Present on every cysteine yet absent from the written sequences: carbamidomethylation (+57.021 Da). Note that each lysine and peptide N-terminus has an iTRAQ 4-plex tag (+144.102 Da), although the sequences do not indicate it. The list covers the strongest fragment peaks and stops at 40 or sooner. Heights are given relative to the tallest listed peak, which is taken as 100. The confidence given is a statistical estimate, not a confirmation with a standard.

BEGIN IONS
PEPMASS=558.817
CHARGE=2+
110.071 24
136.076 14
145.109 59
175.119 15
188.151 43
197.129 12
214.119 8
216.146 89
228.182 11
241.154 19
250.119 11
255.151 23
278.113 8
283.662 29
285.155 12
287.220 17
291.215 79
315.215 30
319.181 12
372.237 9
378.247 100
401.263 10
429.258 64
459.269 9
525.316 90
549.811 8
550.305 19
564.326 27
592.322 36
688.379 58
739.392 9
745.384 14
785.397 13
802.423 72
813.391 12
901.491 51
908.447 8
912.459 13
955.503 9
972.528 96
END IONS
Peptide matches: {"AVNYFSK": "confident, 99%"}
Calculated monoisotopic mass: 1115.6219 Da; Share of listed intensity explained: 74%; Bond coverage: 6 of 6; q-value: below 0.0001; Neutral mass: 1115.619 Da
Peak identities: 378.247 is y2, 525.316 is y3, 216.146 is b1, 291.215 is y1, 802.423 is y5, 429.258 is b3, 145.109 is cleaved tag, 688.379 is y4, 901.491 is y6, 188.151 is a1, 592.322 is b4, 315.215 is b2, 564.326 is a4, 550.305 is prec-NH3++, 287.220 is a2, 136.076 is imm(Y), 785.397 is y5-NH3, 250.119 is int(NY-CO), 401.263 is a3, 739.392 is b5, 214.119 is int(VN), 549.811 is prec-H2O++, 278.113 is int(NY)

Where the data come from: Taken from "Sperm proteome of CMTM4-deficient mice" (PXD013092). The sample material stems from Mus musculus. Conditions of this sample: material: sperm; itraq mix: Cmtm4 knockout and wild type. The digesting enzyme was trypsin. Tandem mass spectra were obtained on Q Exactive.